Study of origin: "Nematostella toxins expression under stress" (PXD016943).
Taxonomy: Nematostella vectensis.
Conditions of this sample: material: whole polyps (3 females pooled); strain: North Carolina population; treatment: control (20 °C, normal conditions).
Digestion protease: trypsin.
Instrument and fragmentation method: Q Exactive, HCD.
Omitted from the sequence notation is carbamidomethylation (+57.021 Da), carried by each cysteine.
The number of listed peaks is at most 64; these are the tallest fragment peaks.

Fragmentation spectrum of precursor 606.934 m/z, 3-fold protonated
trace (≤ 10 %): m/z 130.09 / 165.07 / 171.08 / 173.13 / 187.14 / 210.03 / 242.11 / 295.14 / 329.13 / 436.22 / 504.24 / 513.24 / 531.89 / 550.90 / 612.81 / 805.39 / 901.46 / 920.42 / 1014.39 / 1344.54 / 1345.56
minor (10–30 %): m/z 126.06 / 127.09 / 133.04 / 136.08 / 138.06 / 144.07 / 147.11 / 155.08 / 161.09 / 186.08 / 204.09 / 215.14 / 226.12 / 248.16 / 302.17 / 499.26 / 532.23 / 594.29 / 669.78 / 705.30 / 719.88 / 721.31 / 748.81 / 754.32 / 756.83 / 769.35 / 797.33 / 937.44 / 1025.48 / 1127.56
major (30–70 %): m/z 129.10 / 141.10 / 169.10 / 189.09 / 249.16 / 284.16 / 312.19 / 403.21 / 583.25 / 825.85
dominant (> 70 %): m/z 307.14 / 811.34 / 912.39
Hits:
#1 APGPSAECEDLRNDCK, probability 0.99
Formula: C71H115N23O29S2
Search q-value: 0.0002
Source protein: ShKT domain-containing protein (NEMVEDRAFT_v1g241092, A7RW24)
Protein's organism: Nematostella vectensis
Precursor neutral mass: 1817.780 Da
Order not shown by the fragments: E7-E9, L11-D14
Explained peaks:
129.10 y1-H2O+
130.09 y1-NH3+
133.04 imm. C(cam)
141.10 a2+
147.11 y1+
169.10 b2+
226.12 b3+
242.11 internal GPS
307.14 y2+
403.21 y6++
499.26 internal DLRN
531.89 y13+++
550.90 y14+++
583.25 y15+++
669.78 y10++
705.30 y11++
748.81 y12++
756.83 b14++
797.33 y13++
805.39 y6+
825.85 y14++
920.42 y7+
1014.39 b10+